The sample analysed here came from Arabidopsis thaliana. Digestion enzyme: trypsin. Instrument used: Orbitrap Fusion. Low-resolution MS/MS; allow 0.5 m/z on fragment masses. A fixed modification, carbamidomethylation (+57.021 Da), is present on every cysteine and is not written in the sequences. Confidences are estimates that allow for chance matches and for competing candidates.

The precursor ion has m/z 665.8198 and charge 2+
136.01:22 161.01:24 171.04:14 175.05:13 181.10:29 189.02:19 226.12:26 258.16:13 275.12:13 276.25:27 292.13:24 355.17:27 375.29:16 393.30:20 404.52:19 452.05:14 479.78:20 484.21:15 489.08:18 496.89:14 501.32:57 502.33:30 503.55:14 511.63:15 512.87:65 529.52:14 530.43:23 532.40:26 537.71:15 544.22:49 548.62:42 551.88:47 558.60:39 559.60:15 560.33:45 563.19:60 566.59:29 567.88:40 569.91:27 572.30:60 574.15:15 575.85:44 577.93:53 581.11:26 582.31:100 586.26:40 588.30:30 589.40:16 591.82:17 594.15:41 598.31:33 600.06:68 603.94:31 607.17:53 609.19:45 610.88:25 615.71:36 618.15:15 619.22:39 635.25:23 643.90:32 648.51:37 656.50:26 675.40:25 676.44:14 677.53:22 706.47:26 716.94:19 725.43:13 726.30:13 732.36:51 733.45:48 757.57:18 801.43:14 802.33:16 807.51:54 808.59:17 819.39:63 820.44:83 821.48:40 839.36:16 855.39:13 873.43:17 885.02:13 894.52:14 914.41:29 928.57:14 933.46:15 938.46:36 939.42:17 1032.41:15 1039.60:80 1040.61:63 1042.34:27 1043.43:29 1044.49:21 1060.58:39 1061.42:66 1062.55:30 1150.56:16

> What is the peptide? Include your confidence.
YQTMTGHHVTR
Estimated confidence: confident, 99%

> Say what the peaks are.
175.05  y1
275.12  b2-NH3
276.25  y2
292.13  b2
375.29  y3 or b3-H2O
393.30  b3
404.52  y7++
706.47  y6
801.43  b7-H2O
802.33  b7-NH3
807.51  y7
808.59  y7 isotope
819.39  b7
938.46  y8
1039.60  y9
1040.61  y9 isotope
1150.56  y10-NH3

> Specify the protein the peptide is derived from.
Isoleucine--tRNA ligase, cytoplasmic (At4g10320, F4JLM5), residues 72 to 82 (shared; other genes: 4).

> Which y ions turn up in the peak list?
y1, y2, y6, y7, y8 and y9.

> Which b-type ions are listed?
b2, b3 and b7.

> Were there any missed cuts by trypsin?
Missed cleavages: none.